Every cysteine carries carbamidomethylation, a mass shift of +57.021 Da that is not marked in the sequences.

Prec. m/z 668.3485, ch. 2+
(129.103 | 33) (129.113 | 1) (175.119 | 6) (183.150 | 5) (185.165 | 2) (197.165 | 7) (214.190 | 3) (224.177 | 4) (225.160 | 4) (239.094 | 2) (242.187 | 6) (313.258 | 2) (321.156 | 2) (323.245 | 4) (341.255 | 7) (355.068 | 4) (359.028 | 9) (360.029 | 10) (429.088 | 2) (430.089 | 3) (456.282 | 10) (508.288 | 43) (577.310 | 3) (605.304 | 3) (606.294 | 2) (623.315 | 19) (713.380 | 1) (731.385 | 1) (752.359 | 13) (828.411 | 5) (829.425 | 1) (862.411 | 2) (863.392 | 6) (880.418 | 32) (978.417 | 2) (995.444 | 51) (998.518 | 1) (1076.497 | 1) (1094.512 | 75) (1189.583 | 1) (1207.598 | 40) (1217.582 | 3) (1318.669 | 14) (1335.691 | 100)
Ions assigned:
175.119: y(1)
508.288: y(4)
623.315: y(5)
752.359: y(6)
880.418: y(7)
995.444: y(8)
1094.512: y(9)
1207.598: y(10)
242.187: b(2)
341.255: b(3)
456.282: b(4)
713.380: b(6)
828.411: b(7)
998.518: b(9)
321.156: y(2)-17
606.294: y(5)-17
862.411: y(7)-18
863.392: y(7)-17
978.417: y(8)-17
1076.497: y(9)-18
1189.583: y(10)-18
224.177: b(2)-18
225.160: b(2)-17
323.245: b(3)-18
214.190: a(2)
313.258: a(3)
1335.691: precursor
129.113: imm. R
Possible identities:
#1 KLVDQEN[Deamidated]GLYR (99%)
PTMs: deamidation on N7 | Elemental formula: C58H94N16O20 | Monoisotopic mass: 1334.6830 Da | Error: -0.4 ppm | Share of listed intensity explained: 81% | Cleavages seen: 9 of 10 | Order not shown by the fragments: G8-L9

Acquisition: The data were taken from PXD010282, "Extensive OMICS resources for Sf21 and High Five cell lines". The study covers Spodoptera frugiperda and Trichoplusia ni. Sample conditions: strain: High Five; material: cells; extract: tryptic peptides, high pH reversed-phase prefractionated; method: MaxQuant Andromeda peak list, HCD FTMS. Protein cleavage by trypsin. Multiply charged fragments may be listed at their singly charged m/z, since the data were charge-deconvoluted.